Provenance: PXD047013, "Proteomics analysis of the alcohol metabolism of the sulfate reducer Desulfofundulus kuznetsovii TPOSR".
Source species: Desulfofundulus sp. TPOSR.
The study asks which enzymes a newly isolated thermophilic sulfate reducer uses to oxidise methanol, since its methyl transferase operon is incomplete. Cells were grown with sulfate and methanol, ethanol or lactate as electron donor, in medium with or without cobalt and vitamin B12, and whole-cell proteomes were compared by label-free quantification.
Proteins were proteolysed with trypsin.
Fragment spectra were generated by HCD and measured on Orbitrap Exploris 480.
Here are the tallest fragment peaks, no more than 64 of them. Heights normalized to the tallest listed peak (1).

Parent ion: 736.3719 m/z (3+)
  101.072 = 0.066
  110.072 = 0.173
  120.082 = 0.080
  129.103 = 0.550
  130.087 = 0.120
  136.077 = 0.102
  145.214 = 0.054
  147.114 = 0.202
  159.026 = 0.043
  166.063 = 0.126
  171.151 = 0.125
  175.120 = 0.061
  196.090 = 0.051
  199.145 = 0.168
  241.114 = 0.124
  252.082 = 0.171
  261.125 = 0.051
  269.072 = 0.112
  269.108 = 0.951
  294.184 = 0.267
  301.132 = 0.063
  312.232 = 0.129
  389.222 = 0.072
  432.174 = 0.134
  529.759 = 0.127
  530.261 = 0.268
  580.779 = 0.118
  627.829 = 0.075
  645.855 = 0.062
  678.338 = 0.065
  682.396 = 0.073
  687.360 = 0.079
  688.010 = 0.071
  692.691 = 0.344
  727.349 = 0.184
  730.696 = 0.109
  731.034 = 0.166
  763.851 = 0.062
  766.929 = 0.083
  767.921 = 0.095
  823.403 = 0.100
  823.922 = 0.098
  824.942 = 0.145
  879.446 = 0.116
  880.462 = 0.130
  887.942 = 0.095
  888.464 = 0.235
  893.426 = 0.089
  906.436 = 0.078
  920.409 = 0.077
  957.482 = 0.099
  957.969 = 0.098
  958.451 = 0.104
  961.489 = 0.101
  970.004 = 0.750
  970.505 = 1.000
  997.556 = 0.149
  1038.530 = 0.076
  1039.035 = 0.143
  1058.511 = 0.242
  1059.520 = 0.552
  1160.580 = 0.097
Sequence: MHYQDELHRPAFPYKFK [99%]
Modifications: none
Chemical formula: C104H147N27O25S
Calculated monoisotopic mass: 2206.0782 Da
Bonds covered: 10 of 16
Marked peaks: imm. Q (101.072), imm. H (110.072), imm. F (120.082), y1-H2O (129.103), y1-NH3 (130.087), imm. Y (136.077), y1 (147.114), a2 (241.114), b2 (269.108), y2 (294.184), int PYK (389.222), b3 (432.174), y10²⁺ (645.855), y5 (682.396), y16³⁺ (692.691), precursor-NH3³⁺ (730.696), precursor-NH3³⁺ M+1 (731.034), y12²⁺ (766.929), y14²⁺ (888.464), b14²⁺ (893.426), b15²⁺ (957.482), y15-NH3²⁺ (961.489), y15²⁺ (970.004), y15²⁺ M+1 (970.505), y8 (997.556), y16²⁺ (1038.530), y16²⁺ M+1 (1039.035)